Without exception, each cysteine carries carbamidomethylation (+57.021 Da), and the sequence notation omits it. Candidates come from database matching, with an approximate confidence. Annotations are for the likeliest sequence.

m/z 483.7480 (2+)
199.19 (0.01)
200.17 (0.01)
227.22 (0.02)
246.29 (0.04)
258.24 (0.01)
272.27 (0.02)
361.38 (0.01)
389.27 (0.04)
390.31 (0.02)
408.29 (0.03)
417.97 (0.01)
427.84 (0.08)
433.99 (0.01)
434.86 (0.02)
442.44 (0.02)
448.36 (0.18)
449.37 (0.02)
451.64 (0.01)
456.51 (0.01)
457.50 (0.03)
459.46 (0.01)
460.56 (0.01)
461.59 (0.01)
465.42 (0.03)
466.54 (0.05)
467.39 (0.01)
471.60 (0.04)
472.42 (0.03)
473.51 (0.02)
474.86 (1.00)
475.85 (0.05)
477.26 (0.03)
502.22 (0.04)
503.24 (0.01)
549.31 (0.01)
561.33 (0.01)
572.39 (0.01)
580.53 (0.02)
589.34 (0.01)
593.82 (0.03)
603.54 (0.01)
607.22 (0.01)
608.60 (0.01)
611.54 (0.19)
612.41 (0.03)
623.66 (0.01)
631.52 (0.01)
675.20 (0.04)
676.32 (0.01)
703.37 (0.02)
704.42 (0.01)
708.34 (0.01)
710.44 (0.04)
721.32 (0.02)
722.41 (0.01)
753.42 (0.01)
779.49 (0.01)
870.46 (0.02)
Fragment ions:
246.29,y2 +VK
448.36,y4 +SD
721.32,b6
389.27,b3-NH3
502.22,b4-NH3
703.37,b6-H2O
474.86,parent-H2O^2
449.37,y4 isotope
503.24,b4-NH3 isotope
722.41,b6 isotope
Candidate: QYNISDVK
Estimated probability: 99%
Alternative assignments: none close
Modified residues: none | Monoisotopic mass: 965.4818 Da | Precursor mass error: -0.4 ppm | Share of listed intensity explained: 54% | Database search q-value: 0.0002 | Order not shown by the fragments: Q1-I4, S5-D6, V7-K8

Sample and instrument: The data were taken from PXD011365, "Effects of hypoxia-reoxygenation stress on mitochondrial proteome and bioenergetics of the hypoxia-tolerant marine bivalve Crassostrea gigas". The biological source of the sample is Magallana gigas. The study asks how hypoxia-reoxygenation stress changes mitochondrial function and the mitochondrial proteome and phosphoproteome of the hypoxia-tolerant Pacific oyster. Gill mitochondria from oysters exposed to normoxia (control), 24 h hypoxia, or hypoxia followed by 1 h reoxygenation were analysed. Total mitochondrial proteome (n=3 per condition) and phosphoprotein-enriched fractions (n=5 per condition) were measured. Experimental condition: material: gill mitochondria; extract: phosphoprotein-enriched mitochondrial proteins. Protein digestion was performed with trypsin. Fragment m/z values are accurate only to about 0.5.